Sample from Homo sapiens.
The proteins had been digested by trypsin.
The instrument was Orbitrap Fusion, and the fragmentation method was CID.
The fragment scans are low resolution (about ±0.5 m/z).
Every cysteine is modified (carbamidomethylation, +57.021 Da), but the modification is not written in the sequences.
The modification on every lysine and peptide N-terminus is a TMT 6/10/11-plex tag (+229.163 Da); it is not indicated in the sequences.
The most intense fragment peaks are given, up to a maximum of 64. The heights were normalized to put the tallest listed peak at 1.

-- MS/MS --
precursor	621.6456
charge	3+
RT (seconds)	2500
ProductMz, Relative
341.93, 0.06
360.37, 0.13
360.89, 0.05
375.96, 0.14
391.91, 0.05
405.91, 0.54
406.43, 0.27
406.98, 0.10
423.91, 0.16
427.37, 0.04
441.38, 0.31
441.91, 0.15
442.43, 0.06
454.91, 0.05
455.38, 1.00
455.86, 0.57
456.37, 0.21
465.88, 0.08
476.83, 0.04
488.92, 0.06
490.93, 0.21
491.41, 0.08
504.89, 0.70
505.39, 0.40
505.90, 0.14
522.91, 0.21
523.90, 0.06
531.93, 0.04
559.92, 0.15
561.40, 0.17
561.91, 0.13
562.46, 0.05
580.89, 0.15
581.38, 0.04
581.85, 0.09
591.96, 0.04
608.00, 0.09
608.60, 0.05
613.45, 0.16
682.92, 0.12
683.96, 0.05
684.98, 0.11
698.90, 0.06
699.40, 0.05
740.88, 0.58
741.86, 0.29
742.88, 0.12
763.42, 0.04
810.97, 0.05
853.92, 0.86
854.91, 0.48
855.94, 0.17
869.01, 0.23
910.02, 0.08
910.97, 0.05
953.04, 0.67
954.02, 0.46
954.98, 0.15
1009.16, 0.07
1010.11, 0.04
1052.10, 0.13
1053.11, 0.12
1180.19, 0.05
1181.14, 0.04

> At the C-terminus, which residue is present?
That is arginine (R).

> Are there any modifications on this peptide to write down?
No modification to report.

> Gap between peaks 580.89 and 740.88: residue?
That is a gap of 159.99, so it matches cysteine (C) with carbamidomethylation (residue mass 160.03).

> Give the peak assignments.
| m/z | ion |
|---|---|
| 341.93 | b4 2+ |
| 405.91 | b5 2+ or b2-H2O |
| 423.91 | b2 |
| 427.37 | y6 2+ |
| 455.38 | b6 2+ |
| 465.88 | y3 |
| 476.83 | y7 2+ |
| 504.89 | b7 2+ |
| 522.91 | b3 |
| 523.90 | b3 isotope |
| 561.40 | b8 2+ |
| 580.89 | y4 |
| 581.38 | y9-H2O 2+ |
| 682.92 | b4 |
| 683.96 | b4 isotope |
| 698.90 | b10 2+ |
| 740.88 | y5 |
| 741.86 | y5 isotope |
| 810.97 | b5 |
| 853.92 | y6 |
| 854.91 | y6 isotope |
| 910.02 | b6 |
| 910.97 | b6 isotope |
| 953.04 | y7 |
| 954.02 | y7 isotope |
| 1009.16 | b7 |
| 1010.11 | b7 isotope |
| 1052.10 | y8 |
| 1180.19 | y9 |
| 1181.14 | y9 isotope |

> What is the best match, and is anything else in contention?
1. GHVCQVVICDQYR	0.99

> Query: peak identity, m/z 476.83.
The peak at m/z 476.83 comes from y7 2+, that is, the last 7 residues (VICDQYR), charge 2+.

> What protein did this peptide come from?
Divergent protein kinase domain 1B (DIPK1B, Q5VUD6), residues 59 to 71.